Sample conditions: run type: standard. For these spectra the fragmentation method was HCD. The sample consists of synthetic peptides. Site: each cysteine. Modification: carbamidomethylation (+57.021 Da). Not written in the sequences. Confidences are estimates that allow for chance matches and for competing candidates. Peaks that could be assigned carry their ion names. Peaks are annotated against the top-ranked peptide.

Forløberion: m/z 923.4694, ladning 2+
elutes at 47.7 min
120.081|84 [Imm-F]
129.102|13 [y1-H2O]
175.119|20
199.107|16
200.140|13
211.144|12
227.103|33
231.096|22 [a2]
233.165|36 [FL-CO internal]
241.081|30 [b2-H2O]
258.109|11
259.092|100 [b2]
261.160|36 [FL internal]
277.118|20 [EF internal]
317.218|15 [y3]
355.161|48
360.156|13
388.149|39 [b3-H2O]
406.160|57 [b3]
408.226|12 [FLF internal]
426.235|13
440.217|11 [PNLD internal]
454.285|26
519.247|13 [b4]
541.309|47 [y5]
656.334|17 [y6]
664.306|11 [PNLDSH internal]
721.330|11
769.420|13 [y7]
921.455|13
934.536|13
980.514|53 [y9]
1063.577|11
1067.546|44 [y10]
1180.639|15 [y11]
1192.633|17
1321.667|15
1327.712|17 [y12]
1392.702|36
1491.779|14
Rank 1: EEFLFLSPNLDSHGLK - very strong, 99%
PTMs: none | Formula: C85H128N20O26 | Theoretical neutral mass: 1844.9309 Da | Precursor error: -3.6 ppm | Matched intensity: 68% | Cleavages seen: 10 of 15 | Order not fixed by the main ion series: P8-N9, S12-H13, G14-K16